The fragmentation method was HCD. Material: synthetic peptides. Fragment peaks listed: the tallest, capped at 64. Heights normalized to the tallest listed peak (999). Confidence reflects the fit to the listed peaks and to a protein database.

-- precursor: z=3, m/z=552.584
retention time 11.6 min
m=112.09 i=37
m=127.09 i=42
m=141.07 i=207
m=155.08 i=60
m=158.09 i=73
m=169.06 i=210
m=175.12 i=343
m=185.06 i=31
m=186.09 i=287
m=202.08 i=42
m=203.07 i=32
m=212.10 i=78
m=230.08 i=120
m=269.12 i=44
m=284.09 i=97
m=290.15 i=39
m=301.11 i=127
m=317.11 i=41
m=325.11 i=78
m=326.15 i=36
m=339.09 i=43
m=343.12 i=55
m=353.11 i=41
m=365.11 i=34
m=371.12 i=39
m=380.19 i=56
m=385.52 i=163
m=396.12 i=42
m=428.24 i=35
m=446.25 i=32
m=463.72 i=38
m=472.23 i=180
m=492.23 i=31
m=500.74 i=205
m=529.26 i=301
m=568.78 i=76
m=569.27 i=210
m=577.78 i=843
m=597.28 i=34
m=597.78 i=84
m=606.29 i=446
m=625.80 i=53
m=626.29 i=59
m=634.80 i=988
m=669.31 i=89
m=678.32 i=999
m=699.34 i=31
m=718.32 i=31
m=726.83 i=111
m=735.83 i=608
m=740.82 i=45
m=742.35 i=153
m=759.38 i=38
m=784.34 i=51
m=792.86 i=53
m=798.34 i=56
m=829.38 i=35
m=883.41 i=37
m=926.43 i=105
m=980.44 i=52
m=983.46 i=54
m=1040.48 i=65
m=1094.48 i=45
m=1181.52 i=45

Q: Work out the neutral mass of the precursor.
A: By the relation M = (m/z − 1.00728) × 3, M is 1654.730 Da.

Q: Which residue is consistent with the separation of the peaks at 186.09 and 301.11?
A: A residue mass of 115.03, that of aspartate (D), matches the observed gap of 115.02.

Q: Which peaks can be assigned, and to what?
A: y1 175.12 | y2 290.15 | y3 446.25 | y6 759.38 | y6 2+ 380.19 | y8 2+ 472.23 | y9 2+ 500.74 | y10 2+ 529.26 | y11 2+ 577.78 | y12 2+ 606.29 | y13 2+ 634.80 | y14 2+ 678.32 | y15 2+ 735.83 | y16 2+ 792.86 | b2 186.09 | b3 301.11 | y3-H2O 428.24 | y6-NH3 742.35 | y7-NH3 829.38 | y8-NH3 926.43 | y8-NH3 2+ 463.72 | y9-NH3 983.46 | y9-NH3 2+ 492.23 | y10-NH3 1040.48 | y11-H2O 2+ 568.78 | y11-NH3 2+ 569.27 | y12-H2O 2+ 597.28 | y12-NH3 2+ 597.78 | y13-H2O 2+ 625.80 | y13-NH3 2+ 626.29 | y14-H2O 2+ 669.31 | y15-H2O 2+ 726.83 | y16-NH3 2+ 784.34 | b2-NH3 169.06 | b3-NH3 284.09 | b4-NH3 371.12 | a2 158.09 | int(GP-CO) 127.09 | int(GP) 155.08 | int(DS-H2O) 185.06 | int(SGG) 202.08 | int(DS) 203.07 | int(GGP) 212.10 | int(ND) 230.08 | int(GGPG) 269.12 | int(NDS) 317.11 | imm. R-NH3 112.09

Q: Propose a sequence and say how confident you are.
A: ANDSGGPGGPSPSERDR [confident]

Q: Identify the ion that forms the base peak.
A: The signal at m/z 678.32 is annotated y14 2+: the last 14 residues (SGGPGGPSPSERDR), charge 2+.

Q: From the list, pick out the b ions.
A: b2 and b3.